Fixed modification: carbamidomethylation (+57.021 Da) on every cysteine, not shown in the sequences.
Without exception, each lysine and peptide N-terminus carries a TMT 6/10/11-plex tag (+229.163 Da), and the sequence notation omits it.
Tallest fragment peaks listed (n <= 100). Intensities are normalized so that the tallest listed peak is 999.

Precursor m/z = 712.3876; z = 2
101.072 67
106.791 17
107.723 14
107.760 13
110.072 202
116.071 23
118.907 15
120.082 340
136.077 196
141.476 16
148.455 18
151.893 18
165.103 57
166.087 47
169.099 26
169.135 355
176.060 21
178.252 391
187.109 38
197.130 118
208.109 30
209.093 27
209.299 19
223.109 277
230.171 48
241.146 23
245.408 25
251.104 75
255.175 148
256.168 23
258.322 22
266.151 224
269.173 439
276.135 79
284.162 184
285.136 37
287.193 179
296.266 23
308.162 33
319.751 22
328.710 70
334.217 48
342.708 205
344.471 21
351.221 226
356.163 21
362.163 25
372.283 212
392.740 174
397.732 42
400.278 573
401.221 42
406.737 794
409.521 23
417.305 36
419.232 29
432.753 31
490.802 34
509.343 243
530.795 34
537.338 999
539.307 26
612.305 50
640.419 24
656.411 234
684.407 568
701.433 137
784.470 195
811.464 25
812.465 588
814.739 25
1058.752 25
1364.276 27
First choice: GIHFQPVSYF, 98%
Formula: C67[13C]4H99N14[15N]O16; Explained intensity: 72%; Bond coverage: 6 of 9; Protein: Radical SAM domain protein (Dhaf_3141, B8G0A3); Position in protein: 265-274; Taxon: Desulfitobacterium hafniense; Termini: one end was not made by the enzyme
Marked peaks:
mz,ion
101.072,Q immonium
110.072,H immonium
120.082,F immonium
136.077,Y immonium
166.087,y1
169.099,int. VS-H2O
169.135,int. PV-CO
187.109,int. VS
197.130,int. PV
223.109,int. SY-CO
230.171,whole tag
251.104,int. SY
266.151,int. PVS-H2O
276.135,int. FQ
284.162,int. PVS
285.136,int. HF
287.193,b1
372.283,a2
397.732,b5-H2O 2+
400.278,b2
406.737,b5 2+
509.343,a3
537.338,b3
539.307,b8-H2O 2+
612.305,y5
656.411,a4
684.407,b4
784.470,a5
812.465,b5

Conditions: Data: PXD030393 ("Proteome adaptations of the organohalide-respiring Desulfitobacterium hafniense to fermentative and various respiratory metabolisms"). Sample species: Desulfitobacterium hafniense DCB-2. Sample details: strain: DCB-2; material: cells; extract: OFF-Gel peptide fraction; fraction: 09. Enzymatic digestion was performed using trypsin. For these measurements the instrument was Orbitrap Fusion Lumos and fragmentation was done by HCD.